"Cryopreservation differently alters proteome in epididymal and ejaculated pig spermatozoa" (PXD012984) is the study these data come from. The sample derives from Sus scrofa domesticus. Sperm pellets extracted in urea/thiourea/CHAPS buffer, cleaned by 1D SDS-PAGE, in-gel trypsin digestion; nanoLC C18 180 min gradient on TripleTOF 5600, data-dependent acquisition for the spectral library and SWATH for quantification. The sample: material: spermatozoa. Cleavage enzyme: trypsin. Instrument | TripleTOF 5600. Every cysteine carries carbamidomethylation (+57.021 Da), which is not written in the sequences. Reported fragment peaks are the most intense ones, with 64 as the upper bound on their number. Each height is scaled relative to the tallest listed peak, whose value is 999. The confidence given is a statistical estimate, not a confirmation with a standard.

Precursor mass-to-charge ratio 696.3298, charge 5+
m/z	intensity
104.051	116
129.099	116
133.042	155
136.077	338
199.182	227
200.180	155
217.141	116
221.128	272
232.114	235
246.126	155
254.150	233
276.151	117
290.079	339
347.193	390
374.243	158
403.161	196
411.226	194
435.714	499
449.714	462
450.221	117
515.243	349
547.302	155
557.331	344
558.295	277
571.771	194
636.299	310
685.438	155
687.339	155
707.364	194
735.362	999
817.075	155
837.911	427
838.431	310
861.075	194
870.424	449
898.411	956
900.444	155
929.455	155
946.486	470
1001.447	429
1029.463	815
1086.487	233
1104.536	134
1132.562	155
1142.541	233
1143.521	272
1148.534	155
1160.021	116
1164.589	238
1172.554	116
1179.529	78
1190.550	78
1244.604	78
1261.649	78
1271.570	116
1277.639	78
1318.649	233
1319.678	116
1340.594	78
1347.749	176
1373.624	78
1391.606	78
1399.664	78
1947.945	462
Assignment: RPHETGGYMLECVCLGNGKGEWTCKPIAEK (secure)
Modified residues: only the fixed ones; Monoisotopic mass: 3476.6098 Da; Precursor error: +0.8 ppm; Neutral mass: 3476.613 Da; Residues the ladder does not order: R1-G7, C12-V13, C14-L15, G16-K19, T23-C24, P26-I27, E29-K30
Assigned peaks: 276.151 (y2), 347.193 (y3), 557.331 (y5), 685.438 (y6), 946.486 (y8), 1132.562 (y9), 1261.649 (y10), 1318.649 (y11), 837.911 (y15²⁺), 1947.945 (y17), 817.075 (y21³⁺), 735.362 (b7), 898.411 (b8), 449.714 (b8²⁺), 1029.463 (b9), 1142.541 (b10), 571.771 (b10²⁺), 1271.570 (b11), 636.299 (b11²⁺), 1244.604 (y10-NH3), 1160.021 (y20-NH3²⁺), 707.364 (a7), 870.424 (a8), 290.079 (int. EC), 411.226 (int. PIAE), 104.051 (M immonium), 133.042 (C(cam) immonium), 136.077 (Y immonium)